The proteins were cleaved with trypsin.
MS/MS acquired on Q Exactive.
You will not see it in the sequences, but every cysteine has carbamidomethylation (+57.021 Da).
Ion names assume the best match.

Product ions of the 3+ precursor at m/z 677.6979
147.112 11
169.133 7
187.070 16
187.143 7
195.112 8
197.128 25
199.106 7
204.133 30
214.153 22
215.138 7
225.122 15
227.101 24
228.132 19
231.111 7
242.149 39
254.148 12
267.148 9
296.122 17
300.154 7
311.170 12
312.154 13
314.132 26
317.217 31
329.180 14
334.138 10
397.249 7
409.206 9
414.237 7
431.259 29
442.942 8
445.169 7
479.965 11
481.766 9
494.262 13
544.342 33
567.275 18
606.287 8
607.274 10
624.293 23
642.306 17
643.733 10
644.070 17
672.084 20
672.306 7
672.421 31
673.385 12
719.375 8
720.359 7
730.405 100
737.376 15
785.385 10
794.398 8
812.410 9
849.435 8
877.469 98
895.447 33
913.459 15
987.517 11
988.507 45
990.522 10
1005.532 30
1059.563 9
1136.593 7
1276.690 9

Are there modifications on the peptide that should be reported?
No reportable modification.

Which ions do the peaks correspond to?
m/z 147.112: y1
m/z 204.133: y2
m/z 317.217: y3
m/z 431.259: y4
m/z 544.342: y5
m/z 673.385: y6
m/z 730.405: y7
m/z 877.469: y8
m/z 1005.532: y9
m/z 1276.690: y12
m/z 242.149: b2
m/z 329.180: b3
m/z 642.306: b6
m/z 812.410: b8
m/z 913.459: b9
m/z 414.237: y4-NH3
m/z 987.517: y9-H2O
m/z 988.507: y9-NH3
m/z 494.262: y9-H2O 2+
m/z 225.122: b2-NH3
m/z 311.170: b3-H2O
m/z 312.154: b3-NH3
m/z 409.206: b4-NH3
m/z 624.293: b6-H2O
m/z 737.376: b7-H2O
m/z 794.398: b8-H2O
m/z 895.447: b9-H2O
m/z 1136.593: b11-H2O
m/z 214.153: a2
m/z 187.070: internal GE
m/z 187.143: internal TL-CO
m/z 197.128: internal TL-H2O
m/z 199.106: internal PE-CO
m/z 215.138: internal TL
m/z 227.101: internal PE
m/z 228.132: internal LN
m/z 296.122: internal SPE-H2O
m/z 300.154: internal GEL
m/z 314.132: internal SPE
m/z 334.138: internal FGE

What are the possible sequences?
QLSPESLGTLQFGELNLGK
Probability: 99%
Next best: -

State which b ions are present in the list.
b2, b3, b6, b8 and b9.